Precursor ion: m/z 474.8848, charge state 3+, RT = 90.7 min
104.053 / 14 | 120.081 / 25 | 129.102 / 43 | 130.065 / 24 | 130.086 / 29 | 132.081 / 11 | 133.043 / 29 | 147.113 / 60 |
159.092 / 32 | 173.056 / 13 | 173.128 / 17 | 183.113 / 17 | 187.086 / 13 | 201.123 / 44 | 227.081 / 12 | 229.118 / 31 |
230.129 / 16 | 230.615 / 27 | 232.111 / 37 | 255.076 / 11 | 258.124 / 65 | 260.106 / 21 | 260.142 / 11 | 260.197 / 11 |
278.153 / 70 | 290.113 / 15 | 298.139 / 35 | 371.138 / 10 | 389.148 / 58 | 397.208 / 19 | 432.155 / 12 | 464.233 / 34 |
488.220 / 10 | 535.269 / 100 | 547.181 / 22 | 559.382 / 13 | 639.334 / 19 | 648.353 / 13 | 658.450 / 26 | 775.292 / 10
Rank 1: VEC[Carbamidomethyl]VGDDIAWMK, 99%
Modified residues: carbamidomethylation on C3 | Share of listed intensity explained: 71% | Cleavages seen: 8 of 11 | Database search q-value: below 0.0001 | Neutral mass: 1421.633 Da | Order not fixed by the main ion series: V1-E2, G5-D7
Fragment matches: 104.053 is immonium M, 129.102 is y1-H2O, 130.086 is y1-NH3, 133.043 is immonium C(cam), 147.113 is y1, 159.092 is immonium W, 173.056 is internal GD, 201.123 is a2, 229.118 is b2, 230.129 is internal AW-CO, 232.111 is internal C[Carbamidomethyl]V-CO, 258.124 is internal AW, 260.106 is internal C[Carbamidomethyl]V, 260.142 is y2-H2O, 278.153 is y2, 371.138 is b3-H2O, 389.148 is b3, 432.155 is internal C[Carbamidomethyl]VGD, 464.233 is y3, 488.220 is b4, 535.269 is y4, 648.353 is y5, 775.292 is b7

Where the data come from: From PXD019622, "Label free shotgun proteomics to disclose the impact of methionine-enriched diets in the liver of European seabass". The sample derives from Dicentrarchus labrax. Enzymatic digestion was performed using trypsin. The peptides were measured on Q Exactive.